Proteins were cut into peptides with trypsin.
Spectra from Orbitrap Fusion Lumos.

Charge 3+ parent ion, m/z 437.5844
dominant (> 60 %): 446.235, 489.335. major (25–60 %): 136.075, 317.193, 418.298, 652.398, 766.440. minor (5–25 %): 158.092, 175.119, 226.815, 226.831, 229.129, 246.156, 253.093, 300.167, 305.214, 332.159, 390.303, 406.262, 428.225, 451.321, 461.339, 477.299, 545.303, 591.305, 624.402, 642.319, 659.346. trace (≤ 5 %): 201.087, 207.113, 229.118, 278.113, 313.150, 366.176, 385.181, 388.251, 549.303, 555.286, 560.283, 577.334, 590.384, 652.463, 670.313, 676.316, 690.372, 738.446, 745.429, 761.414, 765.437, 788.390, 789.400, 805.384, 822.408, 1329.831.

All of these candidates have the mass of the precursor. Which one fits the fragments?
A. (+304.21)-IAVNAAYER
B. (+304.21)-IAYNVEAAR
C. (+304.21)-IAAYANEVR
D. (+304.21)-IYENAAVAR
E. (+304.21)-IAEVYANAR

B

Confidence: very high
Assignments:
175.12	y1
246.16	y2
317.19	y3
446.24	y4
545.30	y5
659.35	y6
822.41	y7
418.30	b1
489.34	b2
652.40	b3
766.44	b4
158.09	y1-NH3
229.13	y2-NH3
300.17	y3-NH3
428.23	y4-H2O
642.32	y6-NH3
805.38	y7-NH3
390.30	a1
461.34	a2
624.40	a3
738.45	a4
201.09	internal EA
229.12	internal VE
278.11	internal YN
136.08	Imm-Y
305.21	tag ion